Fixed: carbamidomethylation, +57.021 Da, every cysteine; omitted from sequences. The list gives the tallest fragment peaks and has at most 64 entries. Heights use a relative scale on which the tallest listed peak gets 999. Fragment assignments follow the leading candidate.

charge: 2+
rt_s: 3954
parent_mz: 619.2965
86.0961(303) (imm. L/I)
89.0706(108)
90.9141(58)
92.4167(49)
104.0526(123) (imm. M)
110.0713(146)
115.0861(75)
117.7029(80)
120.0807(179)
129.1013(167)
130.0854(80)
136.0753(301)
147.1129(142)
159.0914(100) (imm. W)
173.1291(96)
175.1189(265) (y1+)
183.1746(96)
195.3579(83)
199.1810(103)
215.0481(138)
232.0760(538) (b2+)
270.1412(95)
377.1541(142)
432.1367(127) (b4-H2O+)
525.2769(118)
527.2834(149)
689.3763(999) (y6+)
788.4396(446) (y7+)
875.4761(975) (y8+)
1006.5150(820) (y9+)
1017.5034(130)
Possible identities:
1. ACMSVAGSLWR [99%]
Modified residues: only the fixed ones; Molecular formula: C52H84N16O15S2; Theoretical neutral mass: 1236.5743 Da; Backbone bonds with an ion: 5 of 10; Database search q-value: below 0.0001; Organism: Toxoplasma gondii; Order taken from the database: A1-C2, A6-W10

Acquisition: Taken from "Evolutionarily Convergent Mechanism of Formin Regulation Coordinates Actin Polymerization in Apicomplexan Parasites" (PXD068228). Species sampled: Toxoplasma gondii ME49. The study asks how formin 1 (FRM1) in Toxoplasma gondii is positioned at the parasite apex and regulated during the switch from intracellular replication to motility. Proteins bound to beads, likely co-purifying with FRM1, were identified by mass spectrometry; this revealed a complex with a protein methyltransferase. Digest: trypsin. Data were collected on Orbitrap Eclipse.